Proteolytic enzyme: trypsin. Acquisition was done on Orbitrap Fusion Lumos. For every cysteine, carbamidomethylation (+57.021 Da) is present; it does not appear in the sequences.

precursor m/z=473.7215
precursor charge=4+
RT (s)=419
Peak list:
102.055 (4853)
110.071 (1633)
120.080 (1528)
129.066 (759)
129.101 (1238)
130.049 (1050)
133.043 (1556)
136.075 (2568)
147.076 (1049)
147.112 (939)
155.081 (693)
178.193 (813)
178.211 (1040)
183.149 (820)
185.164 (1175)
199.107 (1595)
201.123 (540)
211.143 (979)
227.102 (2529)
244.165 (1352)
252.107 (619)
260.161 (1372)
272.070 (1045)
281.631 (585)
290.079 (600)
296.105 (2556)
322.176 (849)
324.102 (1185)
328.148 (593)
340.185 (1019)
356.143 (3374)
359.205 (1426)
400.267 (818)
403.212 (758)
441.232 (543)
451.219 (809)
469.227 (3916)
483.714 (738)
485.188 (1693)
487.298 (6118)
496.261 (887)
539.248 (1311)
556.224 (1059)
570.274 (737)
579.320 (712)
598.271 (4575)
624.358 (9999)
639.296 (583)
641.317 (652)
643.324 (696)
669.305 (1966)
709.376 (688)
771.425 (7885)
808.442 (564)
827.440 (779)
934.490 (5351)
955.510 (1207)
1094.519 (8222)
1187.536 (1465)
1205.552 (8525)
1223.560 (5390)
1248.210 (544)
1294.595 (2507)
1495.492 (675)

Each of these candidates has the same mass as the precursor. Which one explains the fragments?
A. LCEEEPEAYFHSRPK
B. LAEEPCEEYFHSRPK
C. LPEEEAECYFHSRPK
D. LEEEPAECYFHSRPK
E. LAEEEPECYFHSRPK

Candidate C, LPEEEAECYFHSRPK.

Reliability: 0.99
Labelled peaks:
- imm. E, 102.055
- imm. H, 110.071
- imm. F, 120.080
- y1-H2O+, 129.101
- imm. C(cam), 133.043
- imm. Y, 136.075
- y1+, 147.112
- a2+, 183.149
- int(PE-CO), 199.107
- b2+, 211.143
- int(PE), 227.102
- y2+, 244.165
- int(EC-H2O), 272.070
- int(EC), 290.079
- int(CY-CO), 296.105
- b3-H2O+, 322.176
- int(CY), 324.102
- b3+, 340.185
- int(PEE), 356.143
- y3+, 400.267
- a4+, 441.232
- b4-H2O+, 451.219
- b4+, 469.227
- int(PEEE), 485.188
- y4+, 487.298
- y8-NH3++, 539.248
- int(PEEEA), 556.224
- a5+, 570.274
- b5+, 598.271
- y5+, 624.358
- y10-NH3++, 639.296
- a6+, 641.317
- b6+, 669.305
- y6+, 771.425
- y7+, 934.490
- y8+, 1094.519
- y9-H2O+, 1205.552
- y9+, 1223.560
- y10+, 1294.595